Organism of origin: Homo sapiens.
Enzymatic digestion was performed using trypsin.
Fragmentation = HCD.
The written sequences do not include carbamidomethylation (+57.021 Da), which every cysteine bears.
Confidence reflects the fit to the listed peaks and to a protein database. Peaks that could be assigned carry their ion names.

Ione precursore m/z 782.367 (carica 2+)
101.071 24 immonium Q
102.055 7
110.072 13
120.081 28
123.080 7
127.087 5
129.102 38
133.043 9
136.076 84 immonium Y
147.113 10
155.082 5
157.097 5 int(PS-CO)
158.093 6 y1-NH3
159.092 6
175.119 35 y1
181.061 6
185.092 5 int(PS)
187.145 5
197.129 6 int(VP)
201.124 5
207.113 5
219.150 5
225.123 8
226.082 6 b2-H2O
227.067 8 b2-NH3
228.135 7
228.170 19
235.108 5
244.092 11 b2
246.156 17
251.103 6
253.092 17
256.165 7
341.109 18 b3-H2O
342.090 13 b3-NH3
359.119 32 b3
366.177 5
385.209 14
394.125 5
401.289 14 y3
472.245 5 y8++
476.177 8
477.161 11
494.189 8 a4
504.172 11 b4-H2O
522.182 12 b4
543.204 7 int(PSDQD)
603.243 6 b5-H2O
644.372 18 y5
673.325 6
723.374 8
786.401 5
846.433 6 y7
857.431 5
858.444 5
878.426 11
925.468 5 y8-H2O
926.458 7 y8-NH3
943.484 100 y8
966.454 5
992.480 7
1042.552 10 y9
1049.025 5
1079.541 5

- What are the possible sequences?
  [Carbamyl]-Q[Deamidated]ADYVPSDQDLLR (almost certain)

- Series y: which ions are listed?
  y1, y3, y5, y7, y8 and y9.